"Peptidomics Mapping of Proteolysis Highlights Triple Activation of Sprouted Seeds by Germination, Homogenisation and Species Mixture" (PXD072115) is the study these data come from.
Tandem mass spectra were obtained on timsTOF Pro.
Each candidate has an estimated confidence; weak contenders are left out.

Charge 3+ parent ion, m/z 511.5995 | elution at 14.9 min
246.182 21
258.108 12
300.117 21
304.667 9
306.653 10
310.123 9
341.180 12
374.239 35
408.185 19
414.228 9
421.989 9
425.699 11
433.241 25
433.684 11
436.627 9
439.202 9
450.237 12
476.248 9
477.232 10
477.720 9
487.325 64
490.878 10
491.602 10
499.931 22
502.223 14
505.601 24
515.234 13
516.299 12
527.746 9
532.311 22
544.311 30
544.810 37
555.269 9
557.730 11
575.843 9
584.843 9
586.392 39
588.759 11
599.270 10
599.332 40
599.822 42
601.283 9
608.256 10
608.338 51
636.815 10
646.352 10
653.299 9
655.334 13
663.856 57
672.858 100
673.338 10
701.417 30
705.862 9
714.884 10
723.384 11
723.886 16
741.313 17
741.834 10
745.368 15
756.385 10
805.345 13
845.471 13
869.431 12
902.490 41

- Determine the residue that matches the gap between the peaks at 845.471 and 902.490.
  The residue mass of glycine (G) is 57.021, which matches the gap of 57.019.

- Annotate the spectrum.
  y2	246.18
int(EQ)	258.11
b3-H2O	300.12
y4	374.24
b9-NH3^2	408.19
y9-H2O^2	414.23
y5	487.33
precursor-H2O^3	505.60
b11-NH3^2	515.23
y12^2	544.31
y12^2 13C	544.81
y6	586.39
y13-H2O^2	599.33
y13-NH3^2	599.82
y13^2	608.34
y14-H2O^2	663.86
y14^2	672.86
y7	701.42
y15^2	723.38
y15^2 13C	723.89
y9	845.47
y10	902.49

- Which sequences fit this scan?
  STEQGKGGSDVLGAVK - 99%

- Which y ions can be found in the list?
  y2, y4, y5, y6, y7, y9, y10, y12, y13, y14 and y15.